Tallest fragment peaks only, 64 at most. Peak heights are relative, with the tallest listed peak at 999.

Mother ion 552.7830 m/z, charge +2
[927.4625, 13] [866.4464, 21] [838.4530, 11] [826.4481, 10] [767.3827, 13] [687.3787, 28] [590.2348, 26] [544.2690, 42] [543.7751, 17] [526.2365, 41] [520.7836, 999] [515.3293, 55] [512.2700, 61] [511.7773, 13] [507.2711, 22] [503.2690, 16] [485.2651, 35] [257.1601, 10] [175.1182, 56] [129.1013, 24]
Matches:
* NM(ox)RGDQLVR	0.90
Modifications: oxidation on M2; Chemical formula: C43H77N17O15S; Precursor mass error: +0.8 ppm; Source protein: Chaperone protein dnaJ A6 (KIW84_052724, A0A9D4WQT0); Location: 487-495; Protein's organism: Pisum sativum; Precursor neutral mass: 1103.551 Da; Residues the ladder does not order: N1-R3, G4-D5, Q6-V8
Fragment matches:
- 175.1182: y1
- 515.3293: y4
- 687.3787: y6
- 590.2348: b5
- 257.1601: y2-17
- 826.4481: y7-17
- 526.2365: b5-64
- 767.3827: b7-64
- 866.4464: b8-64
- 520.7836: parent-64^2
- 543.7751: parent-18^2
- 544.2690: parent-17^2

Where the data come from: Taxon: Lathyrus oleraceus. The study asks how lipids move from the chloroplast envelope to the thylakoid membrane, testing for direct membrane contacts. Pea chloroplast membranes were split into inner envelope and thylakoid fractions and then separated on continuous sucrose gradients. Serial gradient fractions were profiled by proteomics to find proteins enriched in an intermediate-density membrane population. Sample details: material: chloroplast membrane fraction; extract: sucrose gradient membrane fraction, in-gel tryptic digest. Digestion protease: trypsin. Analysis was carried out on Orbitrap Eclipse.